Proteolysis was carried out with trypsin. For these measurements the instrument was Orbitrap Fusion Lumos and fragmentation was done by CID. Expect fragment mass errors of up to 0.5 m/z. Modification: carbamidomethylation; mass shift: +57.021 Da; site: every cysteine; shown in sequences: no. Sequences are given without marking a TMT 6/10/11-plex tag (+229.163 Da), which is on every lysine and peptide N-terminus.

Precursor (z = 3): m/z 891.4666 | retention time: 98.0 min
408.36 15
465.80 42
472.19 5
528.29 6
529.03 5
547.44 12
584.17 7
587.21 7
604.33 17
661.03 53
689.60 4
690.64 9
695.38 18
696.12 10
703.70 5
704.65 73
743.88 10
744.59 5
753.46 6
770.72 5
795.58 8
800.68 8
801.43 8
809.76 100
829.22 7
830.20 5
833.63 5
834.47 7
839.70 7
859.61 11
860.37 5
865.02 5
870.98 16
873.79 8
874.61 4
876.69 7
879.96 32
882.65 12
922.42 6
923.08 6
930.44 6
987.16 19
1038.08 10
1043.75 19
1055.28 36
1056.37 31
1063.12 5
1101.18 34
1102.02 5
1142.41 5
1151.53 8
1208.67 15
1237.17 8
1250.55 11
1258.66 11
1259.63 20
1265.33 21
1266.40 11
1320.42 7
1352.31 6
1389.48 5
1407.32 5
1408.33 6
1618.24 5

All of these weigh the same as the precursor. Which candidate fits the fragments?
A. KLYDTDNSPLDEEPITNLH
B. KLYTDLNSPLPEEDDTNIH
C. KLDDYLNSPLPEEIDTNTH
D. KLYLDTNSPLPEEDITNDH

C. b and y ions matched: 5 for A, 4 for B, 25 for C and 4 for D.

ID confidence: near certain
Explained peaks: {"y4": 472.19, "y5": 587.21, "y7": 829.22, "y9": 1055.28, "y9 2+": 528.29, "b3 2+": 408.36, "b4": 930.44, "b4 2+": 465.80, "b5 2+": 547.44, "b6 2+": 604.33, "b7 2+": 661.03, "b8 2+": 704.65, "b10 2+": 809.76, "b12 2+": 922.42, "b15 2+": 1101.18, "b17 2+": 1208.67, "b18 2+": 1259.63, "b9-H2O 2+": 743.88, "b10-H2O 2+": 800.68, "y17 2+ or b13 2+": 987.16, "b14 2+ or y18 2+": 1043.75, "b16 2+ or y10-NH3": 1151.53, "b18-H2O 2+ or b18-NH3 2+": 1250.55, "y7 isotope": 830.20}